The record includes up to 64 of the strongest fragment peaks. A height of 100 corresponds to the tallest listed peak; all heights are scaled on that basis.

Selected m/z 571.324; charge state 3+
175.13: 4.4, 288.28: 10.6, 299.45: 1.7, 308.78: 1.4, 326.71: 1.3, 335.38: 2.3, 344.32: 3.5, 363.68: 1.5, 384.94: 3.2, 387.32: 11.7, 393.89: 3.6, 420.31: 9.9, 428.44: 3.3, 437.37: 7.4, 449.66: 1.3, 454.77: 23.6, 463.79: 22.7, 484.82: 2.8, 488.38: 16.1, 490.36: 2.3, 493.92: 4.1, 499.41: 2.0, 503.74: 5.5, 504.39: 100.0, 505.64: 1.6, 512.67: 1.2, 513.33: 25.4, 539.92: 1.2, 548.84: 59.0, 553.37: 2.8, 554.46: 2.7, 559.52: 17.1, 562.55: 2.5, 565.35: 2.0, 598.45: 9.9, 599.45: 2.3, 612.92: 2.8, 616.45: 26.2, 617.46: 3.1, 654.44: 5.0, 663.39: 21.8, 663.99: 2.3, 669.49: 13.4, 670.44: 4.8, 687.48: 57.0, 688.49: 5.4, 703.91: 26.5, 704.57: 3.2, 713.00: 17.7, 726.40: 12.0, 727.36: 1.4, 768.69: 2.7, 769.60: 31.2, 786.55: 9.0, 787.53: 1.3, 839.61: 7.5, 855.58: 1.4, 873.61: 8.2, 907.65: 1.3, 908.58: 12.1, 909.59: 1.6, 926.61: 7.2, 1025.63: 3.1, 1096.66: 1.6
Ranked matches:
1) (+304.21)-EYELSVAQTVLR	99%
Modified residues: a TMTpro tag on the N-terminus
Formula: C70[13C]7H127N17[15N]2O24
Explained intensity: 86%
Observed mass: 1710.950 Da
Residues the ladder does not order: E1-E3
Peak assignments:
175.13 y1
288.28 y2
335.38 y6-18^2
344.32 y6^2
384.94 y7-18^2
387.32 y3
393.89 y7^2
420.31 b4^2
428.44 y8-18^2
437.37 y8^2
463.79 b5^2
484.82 y9-18^2
488.38 y4
493.92 y9^2
504.39 b6-18^2
513.33 b6^2
548.84 b7^2
598.45 y5-18
612.92 b8^2
616.45 y5
617.46 y5+i
654.44 b9-18^2
663.39 b9^2
669.49 y6-18
687.48 y6
688.49 y6+i
703.91 b10-18^2
713.00 b10^2
726.40 b3
727.36 b3+i
769.60 b11^2
786.55 y7
787.53 y7+i
839.61 b4
873.61 y8
908.58 b5-18
909.59 b5-18+i
926.61 b5
1025.63 b6
1096.66 b7

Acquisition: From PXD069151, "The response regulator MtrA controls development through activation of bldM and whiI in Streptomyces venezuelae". This sample is of Streptomyces venezuelae origin. Experimental condition: strain: NRRL B-65442; material: mycelium from agar colonies; time: 5 days; mixed channels: wild type and mtrA deletion, each on MYM agar and R2YE agar; genome: NZ_CP018074.1. The proteins were cleaved with trypsin. The instrument in this experiment was Orbitrap Eclipse; ions were fragmented by CID. Fragment masses are of low resolution, good to about 0.5 m/z.